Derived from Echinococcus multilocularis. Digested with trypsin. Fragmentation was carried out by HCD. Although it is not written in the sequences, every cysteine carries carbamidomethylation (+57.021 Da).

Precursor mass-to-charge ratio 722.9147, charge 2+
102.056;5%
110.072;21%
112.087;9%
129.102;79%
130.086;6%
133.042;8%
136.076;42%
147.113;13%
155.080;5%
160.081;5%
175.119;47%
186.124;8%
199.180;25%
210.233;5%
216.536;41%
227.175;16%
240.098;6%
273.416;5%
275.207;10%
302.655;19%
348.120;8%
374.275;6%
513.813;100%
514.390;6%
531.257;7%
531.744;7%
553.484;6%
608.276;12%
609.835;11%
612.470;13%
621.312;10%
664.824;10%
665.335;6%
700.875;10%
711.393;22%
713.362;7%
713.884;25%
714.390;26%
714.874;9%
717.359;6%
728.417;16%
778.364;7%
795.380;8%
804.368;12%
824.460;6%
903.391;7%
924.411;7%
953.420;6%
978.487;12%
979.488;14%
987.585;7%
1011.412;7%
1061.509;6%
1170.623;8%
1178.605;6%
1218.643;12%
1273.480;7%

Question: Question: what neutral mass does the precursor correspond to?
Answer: Neutral mass: 1443.815 Da; formula: (m/z − 1.00728) × 2.

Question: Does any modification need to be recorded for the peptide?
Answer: No modifications to list.

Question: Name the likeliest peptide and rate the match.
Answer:
1) LIACKQEEVVKK [confident]

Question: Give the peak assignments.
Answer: 147.113 y1, 275.207 y2, 374.275 y3, 987.585 y8, 1218.643 y10, 609.835 y10 2+, 227.175 b2, 714.390 b6, 1170.623 b10, 129.102 y1-H2O, 130.086 y1-NH3, 199.180 a2, 102.056 imm. E, 133.042 imm. C(cam)

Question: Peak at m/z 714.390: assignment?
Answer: What appears at m/z 714.390 is b6, namely the first 6 residues (LIACKQ), charge 1+.

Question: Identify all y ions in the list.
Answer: y1, y2, y3, y8 and y10.

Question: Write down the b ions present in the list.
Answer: b2, b6 and b10.

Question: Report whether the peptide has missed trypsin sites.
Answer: 2; cleavage was missed after K5 and K11.